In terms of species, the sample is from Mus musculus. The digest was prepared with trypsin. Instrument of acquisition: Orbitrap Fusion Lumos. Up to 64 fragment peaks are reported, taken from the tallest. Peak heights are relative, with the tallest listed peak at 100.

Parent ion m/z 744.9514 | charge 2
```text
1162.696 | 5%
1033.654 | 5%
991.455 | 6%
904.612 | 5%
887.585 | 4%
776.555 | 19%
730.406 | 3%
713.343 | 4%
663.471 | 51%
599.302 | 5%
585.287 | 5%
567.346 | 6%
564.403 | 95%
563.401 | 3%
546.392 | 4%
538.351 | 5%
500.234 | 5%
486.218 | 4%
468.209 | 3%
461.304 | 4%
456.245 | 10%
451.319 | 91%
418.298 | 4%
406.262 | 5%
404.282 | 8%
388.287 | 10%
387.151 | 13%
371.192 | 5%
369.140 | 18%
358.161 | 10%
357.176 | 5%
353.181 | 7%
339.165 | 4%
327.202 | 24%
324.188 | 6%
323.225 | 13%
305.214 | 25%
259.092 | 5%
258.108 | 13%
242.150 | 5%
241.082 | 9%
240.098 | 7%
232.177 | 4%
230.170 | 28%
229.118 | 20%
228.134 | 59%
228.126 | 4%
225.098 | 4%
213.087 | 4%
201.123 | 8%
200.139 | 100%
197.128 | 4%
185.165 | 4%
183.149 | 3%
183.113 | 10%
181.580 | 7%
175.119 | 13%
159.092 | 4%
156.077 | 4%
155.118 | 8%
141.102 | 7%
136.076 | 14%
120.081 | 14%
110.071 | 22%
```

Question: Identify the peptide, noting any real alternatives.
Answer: NIVEEQLVLK[+304.2071], probability 0.99

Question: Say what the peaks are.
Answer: 200.139 (a2+); 564.403 (y2+); 451.319 (y1+); 228.134 (b2+); 663.471 (y3+); 305.214 (tag ion); 327.202 (b3+); 229.118 (VE internal); 776.555 (y4+); 369.140 (EEQ-H2O internal); 258.108 (EQ internal); 387.151 (EEQ internal); 456.245 (b4+); 358.161 (VEE internal); 241.082 (EE-H2O internal); 201.123 (VE-CO internal); 240.098 (EQ-H2O internal); 353.181 (EQL-H2O internal); 904.612 (y5+); 585.287 (b5+); 259.092 (EE internal); 371.192 (EQL internal); 1033.654 (y6+); 242.150 (QL internal); 1162.696 (y7+); 500.234 (EEQL internal); 887.585 (y5-NH3+); 486.218 (VEEQ internal); 713.343 (b6+); 546.392 (y2-H2O+)

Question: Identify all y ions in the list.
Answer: y1, y2, y3, y4, y5, y6 and y7.

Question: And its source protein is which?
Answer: Complex I assembly factor ACAD9, mitochondrial (Acad9, Q8JZN5), residues 526 to 535.

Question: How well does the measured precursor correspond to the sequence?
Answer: The calculated m/z comes out at 744.9515, for an error of -0.1 ppm.

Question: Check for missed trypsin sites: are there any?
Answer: No missed cleavages.